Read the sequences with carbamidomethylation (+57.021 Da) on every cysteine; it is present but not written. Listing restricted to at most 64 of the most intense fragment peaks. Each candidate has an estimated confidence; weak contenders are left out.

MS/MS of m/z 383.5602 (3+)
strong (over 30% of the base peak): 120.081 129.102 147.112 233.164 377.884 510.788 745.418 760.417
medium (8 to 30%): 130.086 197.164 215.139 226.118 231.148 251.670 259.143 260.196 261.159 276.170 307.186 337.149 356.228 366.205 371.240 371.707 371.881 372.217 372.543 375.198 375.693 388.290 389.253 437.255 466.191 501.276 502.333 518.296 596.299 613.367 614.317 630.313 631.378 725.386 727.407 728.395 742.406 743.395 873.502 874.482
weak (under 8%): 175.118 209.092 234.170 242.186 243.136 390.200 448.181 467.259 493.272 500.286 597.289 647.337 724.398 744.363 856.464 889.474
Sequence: KFLEENKIK (0.99)
Modified residues: none; Calculated mass: 1147.6601 Da; Share of listed intensity explained: 72%; Bonds covered: 8 of 8; From protein: Arfaptin-2 (ARFIP2, P53365); Location: 284-292; Taxon: Homo sapiens
Fragment assignments:
120.081: imm F
129.102: y(1)-H2O
130.086: y(1)-NH3
147.112: y(1)
215.139: int. LE-CO
233.164: int. FL-CO
242.186: y(2)-H2O
243.136: int. LE
251.670: y(4)^2+
259.143: b(2)-NH3
260.196: y(2)
261.159: int. FL
276.170: b(2)
307.186: y(5)-H2O^2+
356.228: int. NKI
371.240: b(3)-H2O
371.707: y(6)-H2O^2+
377.884: precursor-NH3^3+
388.290: y(3)
389.253: b(3)
390.200: int. FLE
437.255: y(7)^2+
493.272: b(8)-NH3^2+
500.286: b(4)-H2O
502.333: y(4)
510.788: y(8)^2+
518.296: b(4)
613.367: y(5)-H2O
630.313: b(5)-NH3
631.378: y(5)
647.337: b(5)
742.406: y(6)-H2O
743.395: y(6)-NH3
760.417: y(6)
873.502: y(7)
889.474: b(7)

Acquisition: The sample material stems from Homo sapiens. MS2 fragmentation method: HCD.